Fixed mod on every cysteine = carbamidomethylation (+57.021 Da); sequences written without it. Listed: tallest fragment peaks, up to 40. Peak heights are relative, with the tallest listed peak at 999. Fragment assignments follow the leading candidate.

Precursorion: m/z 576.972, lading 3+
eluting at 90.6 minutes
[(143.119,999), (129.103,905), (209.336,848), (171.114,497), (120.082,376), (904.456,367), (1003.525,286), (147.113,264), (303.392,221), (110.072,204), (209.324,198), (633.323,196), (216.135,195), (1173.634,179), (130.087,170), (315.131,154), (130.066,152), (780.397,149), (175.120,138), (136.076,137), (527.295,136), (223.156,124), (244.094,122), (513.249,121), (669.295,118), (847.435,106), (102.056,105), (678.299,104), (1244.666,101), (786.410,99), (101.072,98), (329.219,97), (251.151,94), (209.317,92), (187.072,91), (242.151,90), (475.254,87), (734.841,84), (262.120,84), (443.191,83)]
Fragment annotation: 101.072: imm Q, 102.056: imm E, 110.072: imm H, 129.103: y1-H2O, 130.087: y1-NH3, 136.076: imm Y, 143.119: a2, 147.113: y1, 171.114: b2, 242.151: b3, 315.131: internal ADQ, 847.435: y7, 904.456: y8, 1003.525: y9, 1173.634: y11, 1244.666: y12
First choice: AVADQAGIVGHYVETAK (prob. 99%)
Modified residues: none; Intensity explained: 54%; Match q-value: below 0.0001; Protein match: MICOS complex subunit (Mic26-27, Q9VEY5); Organism: Drosophila melanogaster; Order not fixed by the main ion series: A1-V2, D4-Q5, G7-I8, H11-A16

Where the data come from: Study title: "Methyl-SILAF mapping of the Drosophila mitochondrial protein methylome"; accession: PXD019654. Species of origin: Drosophila melanogaster. Peptides were generated by digestion with trypsin. The fragmentation method was HCD.